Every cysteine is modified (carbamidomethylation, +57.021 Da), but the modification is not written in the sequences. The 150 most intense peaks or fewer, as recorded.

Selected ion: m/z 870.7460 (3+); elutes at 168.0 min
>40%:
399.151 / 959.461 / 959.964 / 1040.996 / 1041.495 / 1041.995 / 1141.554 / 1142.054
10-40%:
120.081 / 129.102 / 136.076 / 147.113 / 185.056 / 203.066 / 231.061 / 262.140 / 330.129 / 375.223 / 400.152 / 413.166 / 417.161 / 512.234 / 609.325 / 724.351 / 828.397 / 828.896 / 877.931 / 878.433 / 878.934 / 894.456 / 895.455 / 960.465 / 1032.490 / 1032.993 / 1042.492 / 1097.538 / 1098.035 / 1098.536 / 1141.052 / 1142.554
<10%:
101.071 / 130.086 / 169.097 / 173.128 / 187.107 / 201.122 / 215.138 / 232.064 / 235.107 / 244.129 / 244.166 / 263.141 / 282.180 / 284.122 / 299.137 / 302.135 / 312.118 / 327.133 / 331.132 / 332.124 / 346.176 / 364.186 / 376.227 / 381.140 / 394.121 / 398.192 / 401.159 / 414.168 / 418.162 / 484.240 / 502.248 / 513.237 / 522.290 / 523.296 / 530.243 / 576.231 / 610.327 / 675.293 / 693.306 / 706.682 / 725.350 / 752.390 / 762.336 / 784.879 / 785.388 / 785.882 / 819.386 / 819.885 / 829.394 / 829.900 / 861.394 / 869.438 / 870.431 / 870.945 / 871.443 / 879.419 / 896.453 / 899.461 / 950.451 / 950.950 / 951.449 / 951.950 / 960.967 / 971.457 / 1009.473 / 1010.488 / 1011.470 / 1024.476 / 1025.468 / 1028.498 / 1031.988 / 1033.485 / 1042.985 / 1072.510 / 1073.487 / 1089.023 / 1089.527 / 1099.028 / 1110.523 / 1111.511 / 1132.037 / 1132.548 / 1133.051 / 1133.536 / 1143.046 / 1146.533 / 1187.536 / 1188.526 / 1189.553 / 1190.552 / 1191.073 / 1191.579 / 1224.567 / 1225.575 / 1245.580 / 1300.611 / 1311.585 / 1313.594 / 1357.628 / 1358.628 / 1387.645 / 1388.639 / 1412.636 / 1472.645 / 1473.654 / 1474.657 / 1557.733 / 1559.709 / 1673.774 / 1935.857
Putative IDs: {"DDVSIYYVSRTSNTDGIDSFLDK": 0.99}
Mods: none; Intensity explained: 85%; Bonds covered: 19 of 22; Protein: Long-chain fatty acid transport protein 2 (SLC27A2, O14975); Protein positions: 175-197; Precursor neutral mass: 2609.216 Da; Stretches of unproven order: T11-S12, G16-I17
Fragment matches: y18++ iso1 at 1041.495; y18++ at 1040.996; y18++ iso2 at 1041.995; b4-H2O+ at 399.151; y20++ iso1 at 1141.554; y17++ iso1 at 959.964; y17++ at 959.461; y20++ iso2 at 1142.054; b2+ at 231.061; y20++ at 1141.052; y17++ iso2 at 960.465; y18++ iso3 at 1042.492; y8+ at 894.456; b3+ at 330.129; y16++ iso1 at 878.433; b4+ at 417.161; y5+ at 609.325; y19++ iso1 at 1098.035; y20++ iso3 at 1142.554; y19++ iso2 at 1098.536; y2+ at 262.140; b5-H2O+ at 512.234; y16++ at 877.931; y19++ at 1097.538; y1+ at 147.113; y15++ at 828.397; Imm-Y at 136.076; y15++ iso1 at 828.896; y6+ at 724.351; Imm-F at 120.081; y3+ at 375.223; b4-H2O+ iso1 at 400.152; y18-NH3++ at 1032.490; y16++ iso2 at 878.934; a2+ at 203.066; y8+ iso1 at 895.455; y1-H2O+ at 129.102; y18-NH3++ iso1 at 1032.993; y15++ iso2 at 829.394; y20-H2O++ iso2 at 1133.051; a3+ at 302.135; int. SI-CO at 173.128; y1-NH3+ at 130.086; y14++ at 784.879; y5+ iso1 at 610.327; y9+ at 1009.473; int. VS at 187.107; y17++ iso3 at 960.967; y18-H2O++ at 1031.988; int. SI at 201.122; y20-H2O++ iso1 at 1132.548; y4+ at 522.290; y10+ at 1110.523; int. YYVS at 513.237; b4+ iso1 at 418.162; int. YY-CO at 299.137; y19++ iso3 at 1099.028; y17-NH3++ at 950.950; y19-NH3++ at 1089.023; y17-NH3++ iso1 at 951.449; b3+ iso1 at 331.132; y6+ iso1 at 725.350; y20-H2O++ at 1132.037; b5+ at 530.243; int. YY at 327.133; int. VS-H2O at 169.097; y8+ iso2 at 896.453; int. SIY at 364.186; y2-H2O+ at 244.129; int. YV at 263.141; y11+ at 1224.567; y17-NH3++ iso2 at 951.950; y13+ at 1412.636; b3-H2O+ at 312.118; y15++ iso3 at 829.900; b6-H2O+ at 675.293; y15-NH3++ at 819.885; b6+ at 693.306; y3+ iso1 at 376.227; b2+ iso1 at 232.064; y11+ iso1 at 1225.575; y17-H2O++ at 950.451; b4-H2O+ iso2 at 401.159; y19-NH3++ iso1 at 1089.527; a5+ at 502.248; y4+ iso1 at 523.296; y15-H2O++ at 819.386; int. SIY-H2O at 346.176; int. SF at 235.107

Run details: Source organism: Homo sapiens. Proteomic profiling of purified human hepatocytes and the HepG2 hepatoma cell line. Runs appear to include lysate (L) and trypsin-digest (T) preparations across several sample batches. Conditions of this sample: method: Q Exactive, LC-MS/MS. The protein sample was treated with trypsin for digestion. Dissociation method: HCD.